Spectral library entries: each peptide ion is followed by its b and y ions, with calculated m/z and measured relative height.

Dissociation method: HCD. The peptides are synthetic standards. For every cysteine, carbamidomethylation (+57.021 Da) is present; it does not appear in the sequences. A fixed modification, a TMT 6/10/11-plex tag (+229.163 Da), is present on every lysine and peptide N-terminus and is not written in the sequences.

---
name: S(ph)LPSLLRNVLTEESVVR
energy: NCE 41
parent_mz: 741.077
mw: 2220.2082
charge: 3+
peakList:
- [175.119, 100, "y1"]
- [274.187, 6, "y2"]
- [373.256, 6, "y3"]
- [397.169, 25, "b1"]
- [460.288, 31, "y4"]
- [589.330, 25, "y5"]
- [651.362, 8, "y11(2+)"]
- [694.337, 7, "b4"]
- [707.904, 8, "y12(2+)"]
- [718.373, 19, "y6"]
- [764.446, 7, "y13(2+)"]
- [807.422, 7, "b5"]
- [807.962, 8, "y14(2+)"]
- [819.421, 44, "y7"]
- [856.489, 48, "y15(2+)"]
- [881.471, 9, "b13(2+)"]
- [913.031, 19, "y16(2+)"]
- [932.505, 43, "y8"]
- [1031.573, 16, "y9"]
- [1145.616, 13, "y10"]

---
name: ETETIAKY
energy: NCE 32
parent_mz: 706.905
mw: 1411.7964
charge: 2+
peakList:
- [182.081, 4, "y1"]
- [359.213, 53, "b1"]
- [460.260, 19, "b2"]
- [539.339, 42, "y2"]
- [589.303, 46, "b3"]
- [610.376, 67, "y3"]
- [616.369, 100, "b7(2+)"]
- [690.351, 58, "b4"]
- [723.460, 31, "y4"]
- [803.435, 66, "b5"]
- [824.508, 47, "y5"]
- [874.472, 56, "b6"]
- [953.551, 29, "y6"]
- [1054.598, 55, "y7"]

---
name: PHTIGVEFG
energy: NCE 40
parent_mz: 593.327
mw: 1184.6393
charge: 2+
peakList:
- [223.108, 34, "y2"]
- [327.223, 2, "b1"]
- [339.710, 11, "b4(2+)"]
- [368.221, 100, "b5(2+)"]
- [417.755, 7, "b6(2+)"]
- [464.282, 49, "b2"]
- [482.277, 5, "b7(2+)"]
- [565.330, 67, "b3"]
- [678.414, 18, "b4"]
- [735.435, 68, "b5"]
- [834.503, 18, "b6"]
- [963.546, 9, "b7"]

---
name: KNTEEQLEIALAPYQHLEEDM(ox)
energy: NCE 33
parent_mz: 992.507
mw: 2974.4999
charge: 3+
peakList:
- [166.053, 3, "y1"]
- [281.080, 3, "y2"]
- [401.763, 1, "b3(2+)"]
- [466.284, 5, "b4(2+)"]
- [530.806, 10, "b5(2+)"]
- [587.428, 1, "b1"]
- [589.245, 1, "y9(2+)"]
- [594.835, 34, "b6(2+)"]
- [651.377, 28, "b7(2+)"]
- [652.249, 1, "y5"]
- [715.898, 100, "b8(2+)"]
- [772.440, 45, "b9(2+)"]
- [789.308, 6, "y6"]
- [807.959, 62, "b10(2+)"]
- [864.501, 17, "b11(2+)"]
- [900.019, 12, "b12(2+)"]
- [931.561, 1, "b4"]
- [1060.604, 2, "b5"]
- [1177.483, 9, "y9"]
- [1188.662, 2, "b6"]
- [1248.520, 4, "y10"]
- [1301.747, 1, "b7"]
- [1361.604, 1, "y11"]
- [1430.789, 2, "b8"]
- [1432.641, 1, "y12"]

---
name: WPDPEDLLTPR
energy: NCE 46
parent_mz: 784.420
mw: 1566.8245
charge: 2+
peakList:
- [175.119, 56, "y1"]
- [272.172, 86, "y2"]
- [373.219, 14, "y3"]
- [416.250, 90, "b1"]
- [486.303, 13, "y4"]
- [513.302, 2, "b2"]
- [528.272, 2, "y9(2+)"]
- [599.388, 99, "y5"]
- [628.329, 100, "b3"]
- [714.414, 20, "y6"]
- [725.382, 2, "b4"]
- [843.457, 4, "y7"]
- [854.425, 4, "b5"]
- [940.510, 83, "y8"]
- [969.452, 32, "b6"]
- [1055.537, 2, "y9"]
- [1082.536, 3, "b7"]
- [1152.589, 3, "y10"]

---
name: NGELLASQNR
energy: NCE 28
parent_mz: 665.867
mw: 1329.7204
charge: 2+
peakList:
- [175.119, 71, "y1"]
- [289.162, 13, "y2"]
- [344.213, 76, "b1"]
- [401.235, 16, "b2"]
- [417.220, 11, "y3"]
- [504.252, 20, "y4"]
- [530.277, 98, "b3"]
- [575.290, 40, "y5"]
- [643.361, 100, "b4"]
- [688.374, 40, "y6"]
- [756.445, 80, "b5"]
- [801.458, 71, "y7"]
- [827.482, 82, "b6"]
- [914.514, 29, "b7"]
- [987.522, 42, "y9"]
- [1042.573, 24, "b8"]
- [1156.616, 31, "b9"]

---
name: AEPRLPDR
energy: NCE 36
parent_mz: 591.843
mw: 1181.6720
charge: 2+
peakList:
- [175.119, 100, "y1"]
- [301.207, 6, "b1"]
- [342.206, 4, "b4(2+)"]
- [377.222, 10, "y6(2+)"]
- [387.199, 6, "y3"]
- [430.250, 37, "b2"]
- [500.283, 3, "y4"]
- [504.787, 59, "b7(2+)"]
- [527.303, 9, "b3"]
- [683.404, 3, "b4"]
- [753.437, 7, "y6"]
- [1008.568, 74, "b7"]

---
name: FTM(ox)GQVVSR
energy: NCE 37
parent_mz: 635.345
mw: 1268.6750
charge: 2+
peakList:
- [175.119, 100, "y1"]
- [262.151, 25, "y2"]
- [377.239, 62, "b1"]
- [460.288, 12, "y4"]
- [478.286, 38, "b2"]
- [588.346, 12, "y5"]
- [625.322, 12, "b3"]
- [645.368, 50, "y6"]
- [682.343, 12, "b4"]
- [810.402, 38, "b5"]
- [909.470, 25, "b6"]

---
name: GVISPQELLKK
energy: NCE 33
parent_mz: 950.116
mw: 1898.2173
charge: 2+
peakList:
- [287.192, 17, "b1"]
- [376.276, 45, "y1"]
- [386.260, 94, "b2"]
- [499.344, 85, "b3"]
- [586.376, 100, "b4"]
- [657.431, 32, "y7(2+)"]
- [700.948, 40, "y8(2+)"]
- [733.534, 39, "y2"]
- [757.490, 16, "y9(2+)"]
- [762.482, 40, "b10(2+)"]
- [846.618, 19, "y3"]
- [940.530, 29, "b7"]
- [959.702, 20, "y4"]
- [1053.614, 14, "b8"]
- [1088.744, 8, "y5"]
- [1166.698, 14, "b9"]
- [1216.803, 9, "y6"]
- [1313.856, 79, "y7"]
- [1400.888, 49, "y8"]
- [1513.972, 17, "y9"]

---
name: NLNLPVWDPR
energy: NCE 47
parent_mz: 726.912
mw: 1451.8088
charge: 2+
peakList:
- [175.119, 56, "y1"]
- [272.172, 100, "y2"]
- [344.213, 27, "b1"]
- [457.297, 13, "b2"]
- [571.340, 26, "b3"]
- [684.424, 5, "b4"]

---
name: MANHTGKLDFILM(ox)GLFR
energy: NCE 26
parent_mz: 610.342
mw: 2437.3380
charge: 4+
peakList:
- [175.119, 8, "y1"]
- [322.187, 8, "y2"]
- [342.178, 67, "b4(2+)"]
- [392.702, 50, "b5(2+)"]
- [400.230, 17, "b7(3+)"]
- [432.248, 8, "b2"]
- [437.925, 25, "b8(3+)"]
- [476.267, 83, "b9(3+)"]
- [492.293, 50, "y4"]
- [525.290, 58, "b10(3+)"]
- [546.291, 58, "b3"]
- [562.985, 100, "b11(3+)"]
- [599.842, 17, "b7(2+)"]
- [600.680, 83, "b12(3+)"]
- [631.692, 8, "y14(3+)"]
- [639.328, 67, "y5"]
- [649.691, 25, "b13(3+)"]
- [683.350, 25, "b4"]
- [713.897, 17, "b9(2+)"]
- [752.412, 83, "y6"]
- [787.432, 17, "b10(2+)"]
- [827.981, 100, "y12(2+)"]
- [843.974, 25, "b11(2+)"]
- [865.496, 17, "y7"]
- [878.505, 58, "y13(2+)"]
- [900.516, 8, "b12(2+)"]
- [1012.565, 42, "y8"]
- [1127.592, 8, "y9"]